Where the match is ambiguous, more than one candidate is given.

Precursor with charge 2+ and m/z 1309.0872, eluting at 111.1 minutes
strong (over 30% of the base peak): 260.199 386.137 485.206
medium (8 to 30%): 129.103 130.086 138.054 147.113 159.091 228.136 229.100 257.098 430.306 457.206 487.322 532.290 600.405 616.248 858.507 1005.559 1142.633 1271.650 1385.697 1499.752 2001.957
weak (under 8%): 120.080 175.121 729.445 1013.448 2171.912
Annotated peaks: y1 +K at 147.113; y2 +L at 260.199; y4 +GI at 430.306; y5 +G at 487.322; y6 +L at 600.405; y7 +E at 729.445; y8 +E at 858.507; y9 +F at 1005.559; y10 +H at 1142.633; y11 +E at 1271.650; y12 +N at 1385.697; y13 +N at 1499.752; y18 at 2001.957; b2 +C(+39.99)I at 257.098; b3 +E at 386.137; b4 +V at 485.206; b5 +M at 616.248; y1-H2O at 129.103; y1-NH3 at 130.086; a2 at 229.100; LN internal at 228.136; imm(F) at 120.080
Candidate sequences:
* C(+39.99)IEVMGDGC(+57.02)LNNEHFEELGGILK | 75%
* other | 25%
Measured neutral mass: 2616.160 Da

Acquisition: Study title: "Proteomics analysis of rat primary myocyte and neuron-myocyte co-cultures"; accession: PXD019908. Species sampled: Rattus norvegicus. Digestion: trypsin. The peptides were measured on Q Exactive.